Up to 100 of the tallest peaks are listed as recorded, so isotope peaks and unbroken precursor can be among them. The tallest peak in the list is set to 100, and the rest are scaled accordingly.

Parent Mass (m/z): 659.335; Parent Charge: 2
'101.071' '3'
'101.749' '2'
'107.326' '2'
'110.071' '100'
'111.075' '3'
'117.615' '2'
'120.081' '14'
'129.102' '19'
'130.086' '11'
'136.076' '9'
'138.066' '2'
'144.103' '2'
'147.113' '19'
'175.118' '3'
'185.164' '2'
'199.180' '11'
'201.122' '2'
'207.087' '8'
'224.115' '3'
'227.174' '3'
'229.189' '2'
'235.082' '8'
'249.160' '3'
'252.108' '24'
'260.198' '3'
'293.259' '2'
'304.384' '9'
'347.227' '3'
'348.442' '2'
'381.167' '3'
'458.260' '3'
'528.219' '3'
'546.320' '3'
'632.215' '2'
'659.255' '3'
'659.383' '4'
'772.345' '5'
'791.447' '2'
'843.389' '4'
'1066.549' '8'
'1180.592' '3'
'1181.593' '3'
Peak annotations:
ion	m/z
y1 +K	147.113
y2 +L	260.198
y3 +S	347.227
y5 +AQ	546.320
y9	1066.549
y10 +N	1180.592
b2 +HN	252.108
b4 +FE	528.219
b6 +ML	772.345
b7 +A	843.389
y1-H2O	129.102
y1-NH3	130.086
y4-NH3	458.260
b2-NH3	235.082
b3-H2O	381.167
a2	224.115
internal-SL	201.122
immonium Q	101.071
immonium H	110.071
immonium F	120.081
immonium H M+1	111.075
y10 M+1	1181.593
Candidates: {"HNFEMLAQSLK": 0.99}
Calculated mass: 1316.6547 Da
Intensity explained: 76%
Bonds covered: 8 of 10
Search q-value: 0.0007
Precursor neutral mass: 1316.655 Da
Order not fixed by the main ion series: F3-E4, M5-L6

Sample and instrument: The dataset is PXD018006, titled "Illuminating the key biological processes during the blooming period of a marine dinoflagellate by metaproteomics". Material from Prorocentrum donghaiense was analysed. The sample: material: cells (field phytoplankton); setting: coastal sea, dinoflagellate bloom area; extract: tryptic peptides, high-pH reversed-phase fraction. The proteins were cleaved with trypsin. For these measurements the instrument was Q Exactive HF and fragmentation was done by HCD.